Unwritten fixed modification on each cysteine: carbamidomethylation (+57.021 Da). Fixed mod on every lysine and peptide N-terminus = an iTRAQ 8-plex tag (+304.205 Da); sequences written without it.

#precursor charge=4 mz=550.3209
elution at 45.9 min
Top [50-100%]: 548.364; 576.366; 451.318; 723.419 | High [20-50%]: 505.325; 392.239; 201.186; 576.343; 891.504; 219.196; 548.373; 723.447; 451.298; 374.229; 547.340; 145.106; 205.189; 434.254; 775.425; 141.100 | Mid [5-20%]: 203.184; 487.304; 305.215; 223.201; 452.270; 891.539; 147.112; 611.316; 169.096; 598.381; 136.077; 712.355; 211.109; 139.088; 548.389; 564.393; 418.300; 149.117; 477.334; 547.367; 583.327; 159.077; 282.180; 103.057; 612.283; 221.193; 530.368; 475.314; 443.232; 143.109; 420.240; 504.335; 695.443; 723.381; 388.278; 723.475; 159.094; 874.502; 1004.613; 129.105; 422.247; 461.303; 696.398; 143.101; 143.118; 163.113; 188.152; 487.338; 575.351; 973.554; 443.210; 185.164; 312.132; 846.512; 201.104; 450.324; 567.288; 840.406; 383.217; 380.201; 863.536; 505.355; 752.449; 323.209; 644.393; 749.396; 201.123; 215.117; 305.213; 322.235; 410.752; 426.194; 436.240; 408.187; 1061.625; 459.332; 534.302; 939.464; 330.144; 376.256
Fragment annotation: 451.318 is y1 +K, 548.373 is y2 +P, 695.443 is y3 +F, 752.449 is y4 +G, 392.239 is b1 +S, 505.325 is b2 +I, 576.366 is b3 +A, 723.447 is b4 +F, 891.539 is b6 +PA, 1004.613 is b7 +I, 1061.625 is b8 +G, 477.334 is a2, 282.180 is int(PAI), 305.213 is tag ion
Sequence: SIAFPAIGTGNLGFPK (prob. 99%)
Modifications: only the fixed ones; Formula: C89[13C]14H164N24[15N]2O26; Theoretical neutral mass: 2197.2720 Da; Matched intensity: 27%; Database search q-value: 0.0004; Protein match: Poly [ADP-ribose] polymerase (PARP14, A0ABI7Y3X6); Position in protein: 1127-1142; Species: Felis catus; Observed mass: 2197.254 Da

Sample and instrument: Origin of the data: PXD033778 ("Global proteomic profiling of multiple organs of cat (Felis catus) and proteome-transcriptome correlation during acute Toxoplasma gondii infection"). The specimen is from Felis catus. Sample conditions: time: 7 days post-infection. The protease here was trypsin. Spectrometer: TripleTOF 5600.